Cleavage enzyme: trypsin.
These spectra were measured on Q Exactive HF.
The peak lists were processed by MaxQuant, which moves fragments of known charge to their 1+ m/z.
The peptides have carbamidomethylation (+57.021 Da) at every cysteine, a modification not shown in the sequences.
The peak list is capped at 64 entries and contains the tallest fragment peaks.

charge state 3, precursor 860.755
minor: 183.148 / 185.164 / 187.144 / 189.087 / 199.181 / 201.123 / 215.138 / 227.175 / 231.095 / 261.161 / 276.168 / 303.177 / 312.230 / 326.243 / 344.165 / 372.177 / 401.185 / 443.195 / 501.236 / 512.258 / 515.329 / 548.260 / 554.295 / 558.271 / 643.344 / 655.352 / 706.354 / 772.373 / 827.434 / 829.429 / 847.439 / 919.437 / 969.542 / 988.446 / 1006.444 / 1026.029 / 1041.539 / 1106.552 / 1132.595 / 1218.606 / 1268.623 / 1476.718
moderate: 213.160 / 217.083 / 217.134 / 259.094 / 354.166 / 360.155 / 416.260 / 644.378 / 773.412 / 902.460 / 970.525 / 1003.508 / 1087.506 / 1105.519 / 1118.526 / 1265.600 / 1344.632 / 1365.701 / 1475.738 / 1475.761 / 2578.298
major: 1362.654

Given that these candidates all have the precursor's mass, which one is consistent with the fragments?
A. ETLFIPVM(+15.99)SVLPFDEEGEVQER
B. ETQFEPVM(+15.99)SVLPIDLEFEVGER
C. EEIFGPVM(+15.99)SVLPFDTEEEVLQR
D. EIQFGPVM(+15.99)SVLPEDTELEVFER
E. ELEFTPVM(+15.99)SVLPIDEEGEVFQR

Best fit: C

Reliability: 0.99
Labelled peaks: int. VL-28 185.164, int. DT-28 189.087, int. VL 213.160, int. DT 217.083, a2 231.095, b2 259.094, int. IF 261.161, y2 303.177, int. PVM(+15.99) 344.165, b3-18 354.166, int. PFD 360.155, b3 372.177, int. GPVM(+15.99) 401.185, y3 416.260, b4-18 501.236, y4 515.329, int. PVM(+15.99)SVL 643.344, y5 644.378, b7 772.373, y6 773.412, y7 902.460, b8 919.437, b9-18 988.446, y8 1003.508, b9 1006.444, b10-18 1087.506, b10 1105.519, y9 1118.526, b11 1218.606, y10 1265.600, y11-18 1344.632, y11 1362.654, y12 1475.738